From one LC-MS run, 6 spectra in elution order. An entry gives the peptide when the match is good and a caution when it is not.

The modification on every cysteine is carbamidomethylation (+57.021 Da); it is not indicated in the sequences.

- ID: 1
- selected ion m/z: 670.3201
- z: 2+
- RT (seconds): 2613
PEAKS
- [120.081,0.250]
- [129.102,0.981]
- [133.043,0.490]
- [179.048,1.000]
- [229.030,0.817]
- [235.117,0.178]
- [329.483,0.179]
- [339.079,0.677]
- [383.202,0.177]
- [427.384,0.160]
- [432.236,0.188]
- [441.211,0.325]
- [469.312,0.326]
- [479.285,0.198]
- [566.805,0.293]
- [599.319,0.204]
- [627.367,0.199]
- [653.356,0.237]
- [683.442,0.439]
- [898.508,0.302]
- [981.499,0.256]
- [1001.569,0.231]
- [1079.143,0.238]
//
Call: KGAIVTISSGSCC
Match confidence: 90%
Competing matches: none found
Elemental formula: C53H94N16O20S2; Calculated monoisotopic mass: 1338.6272 Da; Precursor error: -1.1 ppm; Backbone bonds with an ion: 4 of 12; From protein: Inactive hydroxysteroid dehydrogenase-like protein 1 (HSDL1, Q3SXM5); Location: 197-209; Residues whose order the peaks leave open: K1-V5, T6-I7, S8-S11
Matched peaks:
- y1, 179.048
- y2, 339.079
- Imm-C(cam), 133.043
- b7, 683.442
- b5, 469.312

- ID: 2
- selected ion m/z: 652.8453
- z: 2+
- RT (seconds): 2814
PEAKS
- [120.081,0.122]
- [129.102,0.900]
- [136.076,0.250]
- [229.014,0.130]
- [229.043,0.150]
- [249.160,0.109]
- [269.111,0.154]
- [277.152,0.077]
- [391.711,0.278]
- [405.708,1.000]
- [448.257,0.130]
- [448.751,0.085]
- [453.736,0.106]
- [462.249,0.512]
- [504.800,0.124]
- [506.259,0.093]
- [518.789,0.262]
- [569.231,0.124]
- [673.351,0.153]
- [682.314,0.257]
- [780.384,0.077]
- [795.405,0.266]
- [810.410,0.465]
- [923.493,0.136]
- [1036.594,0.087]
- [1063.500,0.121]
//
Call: KITDSAGHILYS
Match confidence: 90%
Competing matches: none found
Elemental formula: C58H93N15O19; Calculated monoisotopic mass: 1303.6772 Da; Precursor error: -0.9 ppm; Backbone bonds with an ion: 5 of 11; From protein: Transmembrane emp24 domain-containing protein 10 (TMED10, P49755); Location: 75-86; Residues whose order the peaks leave open: K1-I2, T3-G7, Y11-S12
Matched peaks:
- b8 2+, 405.708
- b9 2+, 462.249
- b8, 810.410
- b10 2+, 518.789
- Imm-Y, 136.076
- y2, 269.111
- b7, 673.351
- b9, 923.493
- y10, 1063.500
- internal LY-CO, 249.160
- b9-NH3 2+, 453.736
- internal LY, 277.152

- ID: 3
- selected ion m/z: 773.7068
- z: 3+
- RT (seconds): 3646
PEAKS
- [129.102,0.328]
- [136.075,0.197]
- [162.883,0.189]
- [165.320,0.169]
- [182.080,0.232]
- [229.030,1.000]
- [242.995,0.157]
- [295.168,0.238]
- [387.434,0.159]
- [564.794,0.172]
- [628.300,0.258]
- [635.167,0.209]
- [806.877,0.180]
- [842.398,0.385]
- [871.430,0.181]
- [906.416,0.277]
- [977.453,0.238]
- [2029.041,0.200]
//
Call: KEGNPEEDLTADKANAQAAALY
Match confidence: 90%
Competing matches: none found
Elemental formula: C98H155N27O38; Calculated monoisotopic mass: 2318.1026 Da; Precursor error: -1.8 ppm; Backbone bonds with an ion: 6 of 21; From protein: Macrophage-capping protein (CAPG, P40121); Location: 231-252; Residues whose order the peaks leave open: K1-N15
Matched peaks:
- b16 2+, 842.398
- b17 2+, 906.416
- y2, 295.168
- b19 2+, 977.453
- y1, 182.080
- Imm-Y, 136.075
- b15 2+, 806.877

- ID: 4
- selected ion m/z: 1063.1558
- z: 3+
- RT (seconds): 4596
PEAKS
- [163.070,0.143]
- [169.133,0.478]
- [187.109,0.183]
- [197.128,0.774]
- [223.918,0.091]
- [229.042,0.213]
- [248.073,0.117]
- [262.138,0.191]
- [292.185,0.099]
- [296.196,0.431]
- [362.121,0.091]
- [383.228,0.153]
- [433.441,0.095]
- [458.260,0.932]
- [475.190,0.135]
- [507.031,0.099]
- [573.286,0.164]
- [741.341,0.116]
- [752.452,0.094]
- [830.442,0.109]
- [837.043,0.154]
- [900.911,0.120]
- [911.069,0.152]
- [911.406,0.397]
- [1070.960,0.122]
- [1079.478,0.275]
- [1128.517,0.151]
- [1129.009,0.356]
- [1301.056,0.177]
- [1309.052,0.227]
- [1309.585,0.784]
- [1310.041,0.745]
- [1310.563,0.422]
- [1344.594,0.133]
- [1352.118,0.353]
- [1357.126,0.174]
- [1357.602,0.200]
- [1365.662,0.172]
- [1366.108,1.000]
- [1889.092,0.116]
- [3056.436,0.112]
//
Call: KLESDVSAQMEYCRTPCTVSCNIPVVSG
Match confidence: 90%
Competing matches: none found
Elemental formula: C131H215N37O47S4; Calculated monoisotopic mass: 3186.4454 Da; Precursor error: +0.1 ppm; Backbone bonds with an ion: 7 of 27; From protein: Fibrinogen beta chain (FGB, P02675); Location: 211-238; Residues whose order the peaks leave open: K1-S4, V6-A8, Q9-V19, S20-N22, I23-V25, S27-G28
Matched peaks:
- b4, 458.260
- b19 2+ isotope, 1129.009
- b22 2+, 1309.052
- y3, 262.138
- b5, 573.286
- b19 2+, 1128.517
- y2, 163.070
- b8, 830.442

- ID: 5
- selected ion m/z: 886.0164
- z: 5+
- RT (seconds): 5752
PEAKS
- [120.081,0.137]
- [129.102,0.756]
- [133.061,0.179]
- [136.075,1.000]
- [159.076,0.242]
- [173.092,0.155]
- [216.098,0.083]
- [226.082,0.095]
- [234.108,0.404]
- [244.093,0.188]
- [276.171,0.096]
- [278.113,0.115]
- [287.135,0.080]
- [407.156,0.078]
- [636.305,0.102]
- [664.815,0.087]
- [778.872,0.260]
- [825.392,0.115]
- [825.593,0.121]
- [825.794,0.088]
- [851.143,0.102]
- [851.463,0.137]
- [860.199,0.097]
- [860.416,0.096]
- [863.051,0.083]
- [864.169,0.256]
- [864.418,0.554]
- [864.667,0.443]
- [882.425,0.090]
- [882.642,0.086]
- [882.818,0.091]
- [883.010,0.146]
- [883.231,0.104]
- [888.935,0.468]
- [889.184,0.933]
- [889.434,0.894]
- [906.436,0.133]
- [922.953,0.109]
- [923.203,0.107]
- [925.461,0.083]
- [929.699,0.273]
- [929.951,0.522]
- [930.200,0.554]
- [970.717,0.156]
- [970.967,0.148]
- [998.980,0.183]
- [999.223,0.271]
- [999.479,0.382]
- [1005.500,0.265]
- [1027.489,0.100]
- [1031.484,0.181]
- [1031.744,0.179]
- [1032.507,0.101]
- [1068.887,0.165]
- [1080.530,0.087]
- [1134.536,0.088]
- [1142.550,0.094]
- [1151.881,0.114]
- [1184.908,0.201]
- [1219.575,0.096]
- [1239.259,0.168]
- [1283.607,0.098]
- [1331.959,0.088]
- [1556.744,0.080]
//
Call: KFWEVISDEHGIDPTGTYHGDSDLQLERINVYYNEATGG
Match confidence: 90%
Competing matches: none found
Elemental formula: C196H285N51O67; Calculated monoisotopic mass: 4425.0462 Da; Precursor error: -0.1 ppm; Backbone bonds with an ion: 13 of 38; Residues whose order the peaks leave open: K1-F2, W3-D8, I12-D13, P14-G16, T17-D23, L24-N30, Y33-A36
Matched peaks:
- Imm-Y, 136.075
- y3, 234.108
- b8, 1005.500
- b13 2+, 778.872
- b31 3+, 1184.908
- y2, 133.061
- b32 3+, 1239.259
- Imm-F, 120.081
- b16 2+, 906.436
- b30 3+, 1151.881
- b10 2+, 636.305
- b2, 276.171
- b9, 1134.536
- b11 2+, 664.815
- b23 3+, 863.051
- y3-H2O, 216.098
- b13, 1556.744
- y4-H2O, 287.135
- internal YNE, 407.156

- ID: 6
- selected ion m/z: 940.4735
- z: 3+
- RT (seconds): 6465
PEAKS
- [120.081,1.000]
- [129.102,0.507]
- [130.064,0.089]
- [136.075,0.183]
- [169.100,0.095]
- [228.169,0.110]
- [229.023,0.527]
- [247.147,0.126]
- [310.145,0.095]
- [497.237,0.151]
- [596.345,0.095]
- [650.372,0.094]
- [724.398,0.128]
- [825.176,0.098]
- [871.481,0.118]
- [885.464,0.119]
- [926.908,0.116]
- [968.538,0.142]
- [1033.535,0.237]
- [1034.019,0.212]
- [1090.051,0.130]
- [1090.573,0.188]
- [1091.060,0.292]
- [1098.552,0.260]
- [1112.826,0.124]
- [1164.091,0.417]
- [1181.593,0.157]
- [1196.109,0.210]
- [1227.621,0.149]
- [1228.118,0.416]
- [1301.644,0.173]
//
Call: KVPVGDQPPDIEFQIRDMLM[Oxidation]QFVT
Match confidence: 65%
Competing matches: KVPVGDQPPDIEFQIRDM[Oxidation]LMQFVT, probability 25%
Same sequence; the site is what is uncertain.
From protein: Dynamin-1 (DNM1, Q05193); Location: 142-165
Matched peaks (best match):
- Imm-F, 120.081
- b21 2+ isotope, 1228.118
- b10, 1033.535
- internal PVGDQ, 497.237
- b21 2+, 1227.621
- b19 2+, 1090.051
- b7, 724.398
- b2, 228.169
- b6, 596.345

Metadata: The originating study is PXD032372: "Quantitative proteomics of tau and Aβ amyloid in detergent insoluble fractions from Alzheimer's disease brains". Material from Homo sapiens was analysed. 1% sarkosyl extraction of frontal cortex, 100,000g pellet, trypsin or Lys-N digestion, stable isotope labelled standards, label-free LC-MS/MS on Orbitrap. For digestion, Lys-N was used. Instrument: Orbitrap Eclipse, HCD.